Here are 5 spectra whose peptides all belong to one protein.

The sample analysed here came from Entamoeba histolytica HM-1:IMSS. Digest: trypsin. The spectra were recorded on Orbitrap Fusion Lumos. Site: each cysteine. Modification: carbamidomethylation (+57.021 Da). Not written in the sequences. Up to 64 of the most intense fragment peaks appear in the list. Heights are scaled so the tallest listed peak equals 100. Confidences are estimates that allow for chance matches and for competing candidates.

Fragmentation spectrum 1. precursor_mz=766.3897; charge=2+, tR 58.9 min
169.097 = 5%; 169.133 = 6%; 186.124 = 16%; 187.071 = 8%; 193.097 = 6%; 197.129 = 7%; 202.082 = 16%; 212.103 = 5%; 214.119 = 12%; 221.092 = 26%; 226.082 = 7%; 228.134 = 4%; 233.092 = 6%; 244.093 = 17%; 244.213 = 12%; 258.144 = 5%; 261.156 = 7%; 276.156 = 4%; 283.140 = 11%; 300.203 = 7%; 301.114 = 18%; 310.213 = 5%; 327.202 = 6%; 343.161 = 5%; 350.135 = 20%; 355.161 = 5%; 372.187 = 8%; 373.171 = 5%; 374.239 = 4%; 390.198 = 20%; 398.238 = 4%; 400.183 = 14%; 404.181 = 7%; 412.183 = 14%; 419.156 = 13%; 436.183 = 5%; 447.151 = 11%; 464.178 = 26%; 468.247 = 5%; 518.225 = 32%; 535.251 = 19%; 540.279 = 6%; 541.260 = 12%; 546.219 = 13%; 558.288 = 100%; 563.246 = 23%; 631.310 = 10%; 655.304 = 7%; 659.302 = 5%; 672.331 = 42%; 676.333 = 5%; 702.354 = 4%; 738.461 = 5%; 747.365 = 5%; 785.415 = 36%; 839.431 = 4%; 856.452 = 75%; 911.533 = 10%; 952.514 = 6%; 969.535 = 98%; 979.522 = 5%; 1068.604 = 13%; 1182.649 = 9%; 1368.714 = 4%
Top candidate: YGENVLALNPANEK
Match confidence: 99%
Explained peaks: 169.097 [internal-PA]; 186.124 [internal-NV-28]; 187.071 [internal-GE]; 193.097 [a(2)]; 212.103 [internal-NP]; 214.119 [internal-NV]; 221.092 [b(2)]; 226.082 [internal-EN-18]; 228.134 [internal-LN]; 244.093 [internal-EN]; 258.144 [y(2)-18]; 276.156 [y(2)]; 283.140 [internal-NPA]; 301.114 [internal-GEN]; 327.202 [internal-NVL]; 343.161 [internal-ENV]; 350.135 [b(3)]; 372.187 [y(3)-18]; 373.171 [y(3)-17]; 390.198 [y(3)]; 398.238 [internal-NVLA]; 400.183 [internal-GENV]; 412.183 [internal-PANE]; 436.183 [a(4)]; 447.151 [b(4)-17]; 464.178 [b(4)]; 535.251 [a(5)]; 540.279 [y(5)-18]; 541.260 [y(5)-17]; 546.219 [b(5)-17]; 558.288 [y(5)]; 563.246 [b(5)]; 655.304 [y(6)-17]; 659.302 [b(6)-17]; 672.331 [y(6)]; 676.333 [b(6)]; 747.365 [b(7)]; 785.415 [y(7)]; 839.431 [y(8)-17]; 856.452 [y(8)]; 952.514 [y(9)-17]; 969.535 [y(9)]; 1068.604 [y(10)]; 1182.649 [y(11)]; 1368.714 [y(13)]

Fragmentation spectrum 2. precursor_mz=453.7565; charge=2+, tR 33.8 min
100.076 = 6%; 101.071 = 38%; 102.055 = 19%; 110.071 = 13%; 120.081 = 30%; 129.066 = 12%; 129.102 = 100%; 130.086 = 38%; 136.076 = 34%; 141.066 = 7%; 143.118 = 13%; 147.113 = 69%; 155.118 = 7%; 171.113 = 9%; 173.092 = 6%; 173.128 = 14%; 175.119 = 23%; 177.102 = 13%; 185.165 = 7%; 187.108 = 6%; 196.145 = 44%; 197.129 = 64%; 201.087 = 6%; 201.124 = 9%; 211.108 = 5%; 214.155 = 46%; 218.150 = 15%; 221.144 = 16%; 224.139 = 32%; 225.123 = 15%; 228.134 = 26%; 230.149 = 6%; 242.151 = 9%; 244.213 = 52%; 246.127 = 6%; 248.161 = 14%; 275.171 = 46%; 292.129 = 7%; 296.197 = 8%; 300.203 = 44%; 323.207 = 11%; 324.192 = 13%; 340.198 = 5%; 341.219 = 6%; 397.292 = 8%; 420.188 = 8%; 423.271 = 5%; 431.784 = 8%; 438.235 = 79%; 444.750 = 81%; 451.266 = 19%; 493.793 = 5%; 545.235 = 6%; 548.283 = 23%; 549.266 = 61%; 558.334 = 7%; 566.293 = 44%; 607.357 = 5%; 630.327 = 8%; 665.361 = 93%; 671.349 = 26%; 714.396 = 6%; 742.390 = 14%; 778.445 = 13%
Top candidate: QLVQYGAK
Match confidence: 99%
Explained peaks: 101.071 [a(1)]; 129.066 [internal-GA]; 129.102 [y(1)-18]; 130.086 [y(1)-17]; 136.076 [immonium Y]; 147.113 [y(1)]; 201.124 [y(2)-17]; 211.108 [y(4)-17^2]; 214.155 [a(2)]; 218.150 [y(2)]; 224.139 [b(2)-18]; 225.123 [b(2)-17]; 228.134 [internal-VQ]; 242.151 [b(2)]; 275.171 [y(3)]; 292.129 [internal-QY]; 323.207 [b(3)-18]; 324.192 [b(3)-17]; 341.219 [b(3)]; 420.188 [internal-QYGA]; 438.235 [y(4)]; 444.750 [prec-18^2]; 451.266 [b(4)-18]; 549.266 [y(5)-17]; 566.293 [y(5)]; 665.361 [y(6)]; 671.349 [b(6)-18]; 742.390 [b(7)-18]; 778.445 [y(7)]

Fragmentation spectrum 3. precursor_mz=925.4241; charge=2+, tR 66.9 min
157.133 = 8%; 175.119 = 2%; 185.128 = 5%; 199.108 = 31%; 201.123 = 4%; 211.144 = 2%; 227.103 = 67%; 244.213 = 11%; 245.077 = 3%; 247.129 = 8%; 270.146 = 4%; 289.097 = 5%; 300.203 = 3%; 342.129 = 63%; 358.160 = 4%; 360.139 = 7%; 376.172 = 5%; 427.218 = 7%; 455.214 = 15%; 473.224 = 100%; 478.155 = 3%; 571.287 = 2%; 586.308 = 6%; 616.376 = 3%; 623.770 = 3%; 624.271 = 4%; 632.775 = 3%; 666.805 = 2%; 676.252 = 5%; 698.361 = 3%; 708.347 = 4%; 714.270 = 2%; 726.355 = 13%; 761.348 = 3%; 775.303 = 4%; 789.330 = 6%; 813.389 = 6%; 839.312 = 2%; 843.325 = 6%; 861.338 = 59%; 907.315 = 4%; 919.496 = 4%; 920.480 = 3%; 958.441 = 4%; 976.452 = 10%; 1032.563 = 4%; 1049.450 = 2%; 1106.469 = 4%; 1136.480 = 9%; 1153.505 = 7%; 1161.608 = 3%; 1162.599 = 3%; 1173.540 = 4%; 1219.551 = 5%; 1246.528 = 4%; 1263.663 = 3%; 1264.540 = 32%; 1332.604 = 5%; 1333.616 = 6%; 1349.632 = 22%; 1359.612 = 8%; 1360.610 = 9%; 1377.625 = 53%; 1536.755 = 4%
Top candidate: GTGPLYHSYCQLPEDI
Match confidence: 99%
Explained peaks: 199.108 [internal-PE-28]; 211.144 [internal-PL]; 227.103 [internal-PE]; 245.077 [internal-ED]; 247.129 [y(2)]; 289.097 [internal-CQ]; 342.129 [internal-PED]; 358.160 [y(3)-18]; 376.172 [y(3)]; 455.214 [y(4)-18]; 473.224 [y(4)]; 571.287 [b(6)-18]; 586.308 [y(5)]; 623.770 [b(11)-18^2]; 624.271 [b(11)-18^2 iso1]; 632.775 [b(11)^2]; 698.361 [a(7)]; 708.347 [b(7)-18]; 726.355 [b(7)]; 813.389 [b(8)]; 958.441 [b(9)-18]; 976.452 [b(9)]; 1136.480 [b(10)]; 1246.528 [b(11)-18]; 1264.540 [b(11)]; 1349.632 [a(12)]; 1359.612 [b(12)-18]; 1360.610 [b(12)-17]; 1377.625 [b(12)]

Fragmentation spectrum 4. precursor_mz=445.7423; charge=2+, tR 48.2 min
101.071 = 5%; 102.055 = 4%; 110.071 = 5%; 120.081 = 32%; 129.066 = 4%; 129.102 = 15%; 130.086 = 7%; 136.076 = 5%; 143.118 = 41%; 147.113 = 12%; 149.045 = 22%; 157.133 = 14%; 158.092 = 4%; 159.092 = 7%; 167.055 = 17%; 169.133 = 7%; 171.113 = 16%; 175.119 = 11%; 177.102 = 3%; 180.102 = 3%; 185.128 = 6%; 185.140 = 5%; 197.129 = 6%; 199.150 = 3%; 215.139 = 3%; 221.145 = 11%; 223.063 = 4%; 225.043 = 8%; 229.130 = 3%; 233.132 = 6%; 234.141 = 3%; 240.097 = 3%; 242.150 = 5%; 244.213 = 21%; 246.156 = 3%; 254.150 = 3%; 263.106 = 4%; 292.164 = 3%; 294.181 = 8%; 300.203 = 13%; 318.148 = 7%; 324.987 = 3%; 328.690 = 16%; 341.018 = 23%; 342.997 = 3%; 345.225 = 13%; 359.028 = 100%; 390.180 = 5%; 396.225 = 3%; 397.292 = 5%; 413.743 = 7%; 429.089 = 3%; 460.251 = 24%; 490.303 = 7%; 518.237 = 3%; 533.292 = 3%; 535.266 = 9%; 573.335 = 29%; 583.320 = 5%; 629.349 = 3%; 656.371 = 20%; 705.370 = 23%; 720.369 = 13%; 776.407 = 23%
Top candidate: GLM[+15.9949]IDVAR
Match confidence: 99%
Explained peaks: 143.118 [a(2)]; 158.092 [y(1)-17]; 171.113 [b(2)]; 175.119 [y(1)]; 229.130 [y(2)-17]; 246.156 [y(2)]; 254.150 [b(3)-64]; 318.148 [b(3)]; 345.225 [y(3)]; 413.743 [prec-64^2]; 460.251 [y(4)]; 573.335 [y(5)]; 656.371 [y(6)-64]; 720.369 [y(6)]

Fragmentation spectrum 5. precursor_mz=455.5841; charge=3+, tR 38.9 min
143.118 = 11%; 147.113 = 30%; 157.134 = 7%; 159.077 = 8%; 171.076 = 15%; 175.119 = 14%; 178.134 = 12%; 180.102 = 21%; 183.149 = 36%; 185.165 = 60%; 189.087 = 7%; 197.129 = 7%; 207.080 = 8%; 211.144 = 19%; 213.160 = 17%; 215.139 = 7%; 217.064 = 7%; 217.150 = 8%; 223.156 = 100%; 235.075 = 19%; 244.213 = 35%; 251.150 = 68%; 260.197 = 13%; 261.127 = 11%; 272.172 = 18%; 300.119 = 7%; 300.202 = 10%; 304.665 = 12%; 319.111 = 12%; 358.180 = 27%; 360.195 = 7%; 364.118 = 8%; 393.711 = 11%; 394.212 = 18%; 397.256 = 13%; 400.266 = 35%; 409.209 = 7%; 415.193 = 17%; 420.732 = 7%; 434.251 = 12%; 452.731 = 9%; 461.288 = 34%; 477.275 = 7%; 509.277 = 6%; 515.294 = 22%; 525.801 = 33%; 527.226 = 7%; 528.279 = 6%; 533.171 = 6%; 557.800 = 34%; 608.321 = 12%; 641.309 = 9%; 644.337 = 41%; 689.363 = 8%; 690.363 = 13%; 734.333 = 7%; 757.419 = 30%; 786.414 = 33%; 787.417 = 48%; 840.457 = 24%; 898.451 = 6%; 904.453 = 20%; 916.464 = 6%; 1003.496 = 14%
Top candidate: HIPIM[+15.9949]IEDKPR
Match confidence: 99%
Explained peaks: 175.119 [y(1)]; 223.156 [a(2)]; 251.150 [b(2)]; 272.172 [y(2)]; 304.665 [b(5)^2]; 358.180 [internal-PIM[+15.9949]]; 400.266 [y(3)]; 420.732 [y(7)-64^2]; 434.251 [prec-64^3]; 452.731 [y(7)^2]; 461.288 [b(4)]; 477.275 [y(8)-64^2]; 509.277 [y(8)^2]; 515.294 [y(4)]; 525.801 [y(9)-64^2]; 557.800 [y(9)^2]; 608.321 [b(5)]; 644.337 [y(5)]; 757.419 [y(6)]; 840.457 [y(7)-64]; 904.453 [y(7)]
Likely co-fragmented peptide: VIM[+15.9949]SEPYEHLK, 3+, precursor 454.56. Ions: 147.113 [y(1)]; 213.160 [b(2)]; 260.197 [y(2)]; 360.195 [b(3)]; 397.256 [y(3)]; 689.363 [y(5)]; 786.414 [y(6)]

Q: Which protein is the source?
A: Beta-hexosaminidase subunit beta (HEXB, Q86M34).

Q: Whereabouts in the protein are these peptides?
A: HIPIMIEDKPR (176-186), GLMIDVAR (191-198), QLVQYGAK (260-267), YGENVLALNPANEK (307-320), GTGPLYHSYCQLPEDI (550-565).

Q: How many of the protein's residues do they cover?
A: 10%, that is 57 of 565 residues.